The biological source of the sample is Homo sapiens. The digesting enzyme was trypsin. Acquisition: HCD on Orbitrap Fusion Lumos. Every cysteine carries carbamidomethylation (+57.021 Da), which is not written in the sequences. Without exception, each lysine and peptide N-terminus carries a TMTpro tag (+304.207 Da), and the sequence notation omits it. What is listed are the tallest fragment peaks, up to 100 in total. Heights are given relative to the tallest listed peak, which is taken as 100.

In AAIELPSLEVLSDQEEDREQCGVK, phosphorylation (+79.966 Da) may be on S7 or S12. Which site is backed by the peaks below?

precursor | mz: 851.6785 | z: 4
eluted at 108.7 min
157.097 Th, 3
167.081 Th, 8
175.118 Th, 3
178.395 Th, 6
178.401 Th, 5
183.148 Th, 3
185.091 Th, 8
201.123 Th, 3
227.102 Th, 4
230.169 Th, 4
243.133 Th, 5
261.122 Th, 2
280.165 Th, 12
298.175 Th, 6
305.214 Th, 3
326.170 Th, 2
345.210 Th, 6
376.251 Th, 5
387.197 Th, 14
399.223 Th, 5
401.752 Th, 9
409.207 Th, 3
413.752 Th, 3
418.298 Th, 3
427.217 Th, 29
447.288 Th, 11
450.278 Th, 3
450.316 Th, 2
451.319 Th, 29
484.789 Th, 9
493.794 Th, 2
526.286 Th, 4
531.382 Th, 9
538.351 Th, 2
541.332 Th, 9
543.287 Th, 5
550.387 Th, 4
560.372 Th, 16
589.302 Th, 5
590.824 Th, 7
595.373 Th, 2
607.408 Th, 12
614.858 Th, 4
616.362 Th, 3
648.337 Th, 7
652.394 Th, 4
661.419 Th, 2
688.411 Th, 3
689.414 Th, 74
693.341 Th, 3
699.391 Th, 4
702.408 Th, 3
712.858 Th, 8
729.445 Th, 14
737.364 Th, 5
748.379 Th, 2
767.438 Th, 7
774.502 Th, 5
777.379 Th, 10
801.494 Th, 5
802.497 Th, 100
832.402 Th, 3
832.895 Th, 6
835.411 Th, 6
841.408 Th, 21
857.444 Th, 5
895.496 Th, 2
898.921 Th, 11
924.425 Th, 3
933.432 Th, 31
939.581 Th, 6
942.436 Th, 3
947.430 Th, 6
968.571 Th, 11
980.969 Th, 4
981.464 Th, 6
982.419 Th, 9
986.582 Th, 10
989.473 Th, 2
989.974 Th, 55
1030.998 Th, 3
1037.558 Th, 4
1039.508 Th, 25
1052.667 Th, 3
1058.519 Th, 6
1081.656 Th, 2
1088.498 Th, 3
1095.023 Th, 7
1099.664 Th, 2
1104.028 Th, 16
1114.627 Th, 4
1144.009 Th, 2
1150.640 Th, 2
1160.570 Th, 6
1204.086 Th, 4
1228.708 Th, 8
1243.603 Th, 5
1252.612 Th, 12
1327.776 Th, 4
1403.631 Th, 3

y13++ at 982.419, b7 at 986.582 and b9 at 1228.708 will fit S12 but will not fit S7. Assigned site S12: AAIELPSLEVLS[Phospho]DQEEDREQCGVK.

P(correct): 0.99
Annotated peaks:
mz,ion
157.097,GV internal
167.081,PS-H2O internal
185.091,PS internal
201.123,SL internal
243.133,IE internal
280.165,LPS-H2O internal
298.175,LPS internal
305.214,intact tag
376.251,b1
427.217,ELPS internal
447.288,b2
451.319,y1
526.286,PSLEV internal
550.387,y2
560.372,b3
590.824,y7++
607.408,y3
648.337,y8++
661.419,a4
689.414,b4
712.858,y9++
767.438,y4
774.502,a5
777.379,y10++
802.497,b5
832.402,y11-H2O++
832.895,y11-NH3++
841.408,y11++
895.496,y5
898.921,y12++
933.432,y13-H3PO4++
968.571,b7-H2O
982.419,y13++
986.582,b7
989.974,y14-H3PO4++
1039.508,y15-H3PO4++
1081.656,b8-H2O
1088.498,y15++
1099.664,b8
1104.028,y16-H3PO4++
1144.009,y16-H2O++
1160.570,y17-H3PO4++
1204.086,y18-H3PO4++
1228.708,b9
1252.612,y19-H3PO4++
1327.776,b10